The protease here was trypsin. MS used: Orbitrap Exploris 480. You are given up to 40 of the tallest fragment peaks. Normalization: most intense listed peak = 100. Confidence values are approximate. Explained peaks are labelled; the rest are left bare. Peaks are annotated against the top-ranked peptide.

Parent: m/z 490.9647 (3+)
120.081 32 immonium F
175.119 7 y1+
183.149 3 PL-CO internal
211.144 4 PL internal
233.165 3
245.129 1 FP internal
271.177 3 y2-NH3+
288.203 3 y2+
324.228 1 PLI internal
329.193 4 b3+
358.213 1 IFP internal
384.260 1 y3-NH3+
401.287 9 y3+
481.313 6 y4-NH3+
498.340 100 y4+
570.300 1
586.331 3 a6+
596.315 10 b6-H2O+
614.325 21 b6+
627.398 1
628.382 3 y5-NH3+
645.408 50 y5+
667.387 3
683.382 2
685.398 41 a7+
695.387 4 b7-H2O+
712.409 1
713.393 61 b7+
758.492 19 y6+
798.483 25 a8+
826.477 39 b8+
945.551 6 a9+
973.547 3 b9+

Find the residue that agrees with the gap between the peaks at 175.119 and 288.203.
The difference is 113.084, which corresponds to leucine or isoleucine (L/I), residue mass 113.084.

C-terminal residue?
R, arginine.

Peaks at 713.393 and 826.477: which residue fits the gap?
The step is 113.084; leucine or isoleucine (L/I) has residue mass 113.084 and matches it.

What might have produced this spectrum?
ATRPTSVIFPLIR (confident, 99%)

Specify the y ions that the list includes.
y1, y2, y3, y4, y5 and y6.